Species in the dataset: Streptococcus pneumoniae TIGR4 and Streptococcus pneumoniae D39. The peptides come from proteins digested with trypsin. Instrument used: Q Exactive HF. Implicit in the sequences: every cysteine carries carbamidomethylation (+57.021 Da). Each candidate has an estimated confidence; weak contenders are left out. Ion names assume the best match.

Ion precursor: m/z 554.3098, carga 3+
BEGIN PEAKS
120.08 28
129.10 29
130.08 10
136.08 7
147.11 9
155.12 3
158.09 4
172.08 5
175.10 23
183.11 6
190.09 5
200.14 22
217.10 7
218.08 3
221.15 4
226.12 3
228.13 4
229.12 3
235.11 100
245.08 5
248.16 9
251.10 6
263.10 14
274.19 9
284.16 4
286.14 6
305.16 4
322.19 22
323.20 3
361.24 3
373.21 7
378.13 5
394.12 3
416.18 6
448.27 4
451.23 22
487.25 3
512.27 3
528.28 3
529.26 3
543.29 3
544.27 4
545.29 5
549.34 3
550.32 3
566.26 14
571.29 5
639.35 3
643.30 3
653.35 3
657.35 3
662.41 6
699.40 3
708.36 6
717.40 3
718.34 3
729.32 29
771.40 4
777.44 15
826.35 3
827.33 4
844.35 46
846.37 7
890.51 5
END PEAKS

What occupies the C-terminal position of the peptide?
Residue: lysine (K).

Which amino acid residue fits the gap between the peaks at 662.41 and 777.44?
Difference 115.03, in line with aspartate (D) (residue mass 115.03).

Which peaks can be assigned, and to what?
y1+ (147.11), y2+ (248.16), y3+ (361.24), y4+ (448.27), y6+ (662.41), y7+ (777.44), y8+ (890.51), y12++ (653.35), y13++ (717.40), b2+ (228.13), b5+ (528.28), b6+ (643.30), b7+ (771.40), y1-H2O+ (129.10), y6-NH3++ (323.20), a2+ (200.14)

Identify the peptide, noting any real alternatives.
NLKGDDKIDLTSLTK
Estimated probability: 99%
Looks chimeric with: DFDYDEFR, 2+, precursor 553.72. Ions: b2+ (263.10), y2+ (322.19), b3+ (378.13), y3+ (451.23), y4+ (566.26), y5+ (729.32), y6+ (844.35)